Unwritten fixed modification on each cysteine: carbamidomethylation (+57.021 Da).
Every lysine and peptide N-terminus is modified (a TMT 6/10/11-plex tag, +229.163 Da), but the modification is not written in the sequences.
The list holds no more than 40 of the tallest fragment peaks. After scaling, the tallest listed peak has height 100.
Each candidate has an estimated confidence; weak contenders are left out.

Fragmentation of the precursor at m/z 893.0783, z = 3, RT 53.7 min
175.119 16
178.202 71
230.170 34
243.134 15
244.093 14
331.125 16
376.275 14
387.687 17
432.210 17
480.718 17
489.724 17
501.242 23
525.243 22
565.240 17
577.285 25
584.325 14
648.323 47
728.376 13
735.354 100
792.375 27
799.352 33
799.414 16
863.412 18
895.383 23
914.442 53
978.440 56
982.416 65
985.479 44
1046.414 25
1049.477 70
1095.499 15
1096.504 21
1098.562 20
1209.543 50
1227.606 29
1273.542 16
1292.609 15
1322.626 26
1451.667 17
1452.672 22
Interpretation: M(ox)AEASGADALELNLSCPHGM(ox)GER
Confidence: secure, 99%
Mods: oxidation on M1 and oxidation on M20
Intensity explained: 82%
Organism: Mus musculus
Order not fixed by the main ion series: M1-E3, L10-L12, N13-L14, S15-C16, P17-H18, G19-E22
Ions assigned: 175.12 = y1 +R; 565.24 = y5; 799.35 = y7 +PH; 1046.41 = y9 +SC; 1273.54 = y11 +NL; 577.29 = b3 +M(ox)AE; 648.32 = b4 +A; 735.35 = b5 +S; 792.38 = b6 +G; 863.41 = b7 +A; 978.44 = b8 +D; 1049.48 = b9 +A; 501.24 = y5-CH4SO; 895.38 = y8-CH4SO; 982.42 = y9-CH4SO; 1095.50 = y10-CH4SO; 1209.54 = y11-CH4SO; 1322.63 = y12-CH4SO; 1451.67 = y13-CH4SO; 584.33 = b4-CH4SO; 728.38 = b6-CH4SO; 799.41 = b7-CH4SO; 914.44 = b8-CH4SO; 985.48 = b9-CH4SO; 1098.56 = b10-CH4SO; 1227.61 = b11-CH4SO; 244.09 = int. GAD; 331.13 = int. SGAD; 230.17 = cleaved tag; 1096.50 = y10-CH4SO M+1; 1452.67 = y13-CH4SO M+1

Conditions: Origin (species): Mus musculus. Enzyme: trypsin. Instrument and fragmentation method: Orbitrap Fusion Lumos, HCD.